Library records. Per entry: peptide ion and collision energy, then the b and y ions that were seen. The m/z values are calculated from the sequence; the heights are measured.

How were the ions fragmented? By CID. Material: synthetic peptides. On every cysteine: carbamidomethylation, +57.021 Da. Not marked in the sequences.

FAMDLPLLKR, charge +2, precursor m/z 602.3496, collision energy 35
175.12 4 y1
219.11 12 b2
303.21 5 y2
313.72 3 y5(2+)
350.15 2 b3
370.26 15 y6(2+)
416.30 7 y3
427.78 6 y7(2+)
465.18 23 b4
493.30 71 y8(2+)
515.29 3 b9(2+)
528.82 18 y9(2+)
529.38 19 y4
578.26 15 b5
626.43 100 y5
675.32 2 b6
739.52 47 y6
788.40 2 b7
854.55 33 y7
901.49 4 b8
985.59 23 y8
1029.58 5 b9
1056.62 7 y9

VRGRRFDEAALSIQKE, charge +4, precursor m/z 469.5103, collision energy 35
148.06 3 y1
258.16 2 b6(3+)
259.15 5 y4(2+)
276.16 14 y2
296.50 100 b7(3+)
302.67 6 y5(2+)
313.20 2 b3
339.52 20 b8(3+)
359.21 6 y6(2+)
363.20 18 b9(3+)
386.74 86 b6(2+)
394.73 2 y7(2+)
404.21 16 y3
424.57 92 b11(3+)
444.25 18 b7(2+)
453.58 48 b12(3+)
491.28 15 b13(3+)
508.77 1 b8(2+)
517.30 16 y4
533.96 96 b14(3+)
544.29 10 b9(2+)
576.66 29 b15(3+)
579.81 91 b10(2+)
604.33 51 y5
636.35 46 b11(2+)
679.87 12 b12(2+)
717.41 7 y6
736.41 33 b13(2+)
788.45 2 y7
800.44 9 b14(2+)
859.49 3 y8
988.53 7 y9

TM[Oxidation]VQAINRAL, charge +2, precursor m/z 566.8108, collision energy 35
203.14 3 y2
249.09 22 b2
348.16 17 b3
359.24 13 y3
393.24 2 y7(2+)
442.77 14 y8(2+)
465.74 21 b8(2+)
473.28 51 y4
476.22 16 b4
501.26 100 b9(2+)
516.29 4 y9(2+)
547.25 26 b5
586.37 33 y5
657.40 34 y6
660.34 18 b6
774.38 9 b7
785.46 37 y7
884.53 60 y8
930.48 8 b8
1001.52 4 b9

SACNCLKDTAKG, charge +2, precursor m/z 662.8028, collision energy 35
204.13 8 y2
275.17 14 y3
319.11 10 b3
376.22 37 y4
433.15 8 b4
446.73 2 y8(2+)
475.20 3 b8(2+)
491.25 37 y5
503.75 5 y9(2+)
525.72 3 b9(2+)
561.24 10 b10(2+)
583.77 96 y10(2+)
593.18 4 b5
619.34 48 y6
625.29 19 b11(2+)
706.26 9 b6
732.43 14 y7
834.36 6 b7
892.46 22 y8
949.39 48 b8
1006.50 20 y9
1050.43 15 b9
1121.47 100 b10
1166.53 5 y10

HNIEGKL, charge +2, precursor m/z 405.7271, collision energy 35
132.10 11 y1
223.63 2 y4(2+)
252.11 40 b2
260.20 5 y2
317.22 55 y3
337.20 2 y6(2+)
340.18 19 b6(2+)
365.19 23 b3
446.26 9 y4
494.24 100 b4
551.26 66 b5
559.34 37 y5
673.39 48 y6
679.35 45 b6

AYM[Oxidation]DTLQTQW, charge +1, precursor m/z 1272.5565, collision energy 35
434.20 2 y3
497.17 9 b4
562.26 8 y4
598.22 8 b5
675.35 9 y5
711.30 42 b6
776.39 12 y6
839.36 47 b7
940.41 73 b8
1038.46 9 y8
1068.47 100 b9

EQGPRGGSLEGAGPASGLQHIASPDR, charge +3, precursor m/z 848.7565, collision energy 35
258.11 6 b2
284.65 8 b5(2+)
313.16 3 b6(2+)
315.13 3 b3
385.18 6 b8(2+)
387.20 28 y3
398.21 19 y7(2+)
441.73 6 b9(2+)
462.24 22 y8(2+)
474.23 50 y4
506.25 6 b10(2+)
518.78 14 y9(2+)
534.76 8 b11(2+)
545.27 97 y5
547.29 22 y10(2+)
568.28 8 b5
570.28 17 b12(2+)
590.81 31 y11(2+)
598.79 22 b13(2+)
625.31 19 b6
626.33 22 y12(2+)
647.31 11 b14(2+)
658.35 53 y6
674.85 64 y13(2+)
682.33 14 b7
703.36 83 y14(2+)
726.35 17 b16(2+)
738.88 39 y15(2+)
767.39 61 y16(2+)
769.36 14 b8
795.41 97 y7
811.40 58 b18(2+)
875.43 14 b19(2+)
882.44 19 b9
888.46 14 y18(2+)
923.47 33 y8
931.97 67 y19(2+)
943.96 42 b20(2+)
960.48 8 y20(2+)
988.99 19 y21(2+)
1000.50 94 b21(2+)
1011.49 50 b10
1036.55 100 y9
1067.04 11 y22(2+)
1068.51 14 b11
1079.54 42 b23(2+)
1093.57 64 y10
1115.57 6 y23(2+)
1128.06 8 b24(2+)
1139.54 53 b12
1144.08 17 y24(2+)
1180.61 44 y11
1185.58 75 b25(2+)
1196.57 53 b13
1208.11 19 y25(2+)
1251.64 14 y12
1348.70 22 y13
1364.66 11 b15
1405.72 8 y14
1451.69 3 b16
1621.79 8 b18
1749.85 14 b19

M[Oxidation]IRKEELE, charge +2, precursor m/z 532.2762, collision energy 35
261.14 20 y2
337.69 3 b5(2+)
402.22 13 y6(2+)
417.23 17 b3
458.76 100 y7(2+)
545.32 7 b4
647.32 3 y5
674.37 13 b5
803.41 27 b6
916.51 7 y7

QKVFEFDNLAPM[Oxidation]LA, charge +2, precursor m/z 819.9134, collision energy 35
350.17 2 y3
356.23 5 b3
447.23 90 y4
503.30 3 b4
518.26 24 y5
561.28 5 b9(2+)
596.80 3 b10(2+)
631.35 4 y6
632.34 32 b5
645.33 4 b11(2+)
718.85 34 b12(2+)
745.39 11 y7
755.88 8 y13(2+)
775.39 50 b13(2+)
779.41 16 b6
860.42 5 y8
894.44 8 b7
1007.49 12 y9
1008.48 8 b8
1121.56 27 b9
1136.53 8 y10
1192.60 100 b10
1283.60 6 y11
1289.65 2 b11
1382.67 2 y12

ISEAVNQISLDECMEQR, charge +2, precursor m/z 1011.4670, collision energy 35
303.18 2 y2
401.20 2 b4
432.22 5 y3
500.27 4 b5
563.26 6 y4
614.31 3 b6
723.29 15 y5
742.37 11 b7
761.83 1 y12(2+)
811.37 3 y13(2+)
846.89 5 y14(2+)
852.33 17 y6
855.46 22 b8
911.41 5 y15(2+)
942.49 4 b9
954.92 2 y16(2+)
967.36 42 y7
1055.57 6 b10
1080.44 18 y8
1167.48 100 y9
1170.60 9 b11
1280.56 27 y10
1299.64 4 b12
1408.62 9 y11
1459.67 3 b13
1522.66 28 y12
1590.71 3 b14
1621.73 3 y13
1719.76 3 b15
1847.81 3 b16

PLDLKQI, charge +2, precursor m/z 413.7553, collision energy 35
132.10 6 y1
211.14 33 b2
260.16 11 y2
284.18 1 b5(2+)
326.17 36 b3
348.21 24 b6(2+)
388.26 9 y3
439.26 22 b4
501.34 19 y4
567.35 50 b5
616.37 100 y5
695.41 11 b6
729.45 19 y6

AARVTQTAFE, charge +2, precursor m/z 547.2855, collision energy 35
295.13 60 y2
299.18 3 b3
364.71 1 b7(2+)
366.17 5 y3
398.25 4 b4
400.22 16 b8(2+)
467.21 15 y4
473.76 53 b9(2+)
476.25 2 y8(2+)
499.30 7 b5
511.77 2 y9(2+)
595.27 4 y5
627.36 22 b6
696.32 3 y6
728.40 14 b7
795.39 3 y7
799.44 100 b8
946.51 37 b9

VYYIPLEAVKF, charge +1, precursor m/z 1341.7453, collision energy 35
393.25 3 y3
426.20 7 b3
464.29 5 y4
539.29 6 b4
593.33 10 y5
636.34 3 b5
749.42 5 b6
803.47 100 y7
878.47 10 b7
916.55 11 y8
949.50 35 b8
1048.57 53 b9
1079.61 17 y9
1176.67 4 b10
1242.68 2 y10